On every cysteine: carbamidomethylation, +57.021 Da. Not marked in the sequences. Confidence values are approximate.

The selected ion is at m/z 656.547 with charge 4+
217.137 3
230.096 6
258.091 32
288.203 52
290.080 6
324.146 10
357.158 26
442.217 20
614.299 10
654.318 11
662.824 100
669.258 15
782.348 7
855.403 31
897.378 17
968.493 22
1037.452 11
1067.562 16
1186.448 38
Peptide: WHTDELDCEIPCVISNHNDLR (confident, 99%)
Mods: only the fixed ones
Theoretical neutral mass: 2622.1591 Da
Cleavages seen: 11 of 20
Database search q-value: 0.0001
Protein: Formyltetrahydrofolate deformylase (purU-II, Q88N49)
Location: 107-127
Species: Pseudomonas putida
Precursor neutral mass: 2622.159 Da
Explained peaks:
- 230.096: int. PC-CO
- 258.091: int. PC
- 288.203: y2
- 290.080: int. CE
- 324.146: b2
- 357.158: int. PCV
- 442.217: y11^3
- 614.299: y10^2
- 654.318: y11-NH3^2
- 662.824: y11^2
- 669.258: b5
- 782.348: b6
- 855.403: y7
- 897.378: b7
- 968.493: y8
- 1067.562: y9
- 1186.448: b9

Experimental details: Sample organism: Pseudomonas putida KT2440. Sample details: strain: PaW85 (KT2440 isogenic); material: whole cells; genotype: truA deletion; medium: M9 glucose + casamino acids; time: mid-log phase. Enzyme used for proteolysis: trypsin. MS used: LTQ Orbitrap XL.